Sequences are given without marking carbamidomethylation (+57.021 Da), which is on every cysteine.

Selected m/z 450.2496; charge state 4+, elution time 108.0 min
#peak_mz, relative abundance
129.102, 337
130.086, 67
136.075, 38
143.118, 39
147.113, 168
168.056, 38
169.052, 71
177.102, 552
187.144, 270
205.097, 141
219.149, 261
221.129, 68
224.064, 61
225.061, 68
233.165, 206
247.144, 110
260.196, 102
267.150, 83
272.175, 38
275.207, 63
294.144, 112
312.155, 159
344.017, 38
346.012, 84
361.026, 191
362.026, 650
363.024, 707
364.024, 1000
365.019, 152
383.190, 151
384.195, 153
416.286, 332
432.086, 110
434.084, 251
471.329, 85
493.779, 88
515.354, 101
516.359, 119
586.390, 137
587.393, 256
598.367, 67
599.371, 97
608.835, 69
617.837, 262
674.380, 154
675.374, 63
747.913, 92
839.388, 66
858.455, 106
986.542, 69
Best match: GFVFITFKEEEPVKK - 0.99
Matched intensity: 26%
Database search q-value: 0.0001
Organism: Homo sapiens
Measured neutral mass: 1796.969 Da
Order taken from the database: G1-F2, T6-F7, P12-V13
Ions assigned: a2+ at 177.10 | y1-H2O+ at 129.10 | y10++ at 617.84 | y1+ at 147.11 | y11++ at 674.38 | b2+ at 205.10 | y7+ at 858.46 | y12++ at 747.91 | y8++ at 493.78 | y4+ at 471.33 | y10-H2O++ at 608.84 | y8+ at 986.54 | y1-NH3+ at 130.09 | y2+ at 275.21

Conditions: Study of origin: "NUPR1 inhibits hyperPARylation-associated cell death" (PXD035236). Source species: Homo sapiens. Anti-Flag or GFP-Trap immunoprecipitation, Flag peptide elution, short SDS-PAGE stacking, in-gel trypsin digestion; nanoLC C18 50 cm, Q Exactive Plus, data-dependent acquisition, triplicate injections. Peptides were generated by digestion with trypsin. The instrument in this experiment was Q Exactive Plus; ions were fragmented by HCD.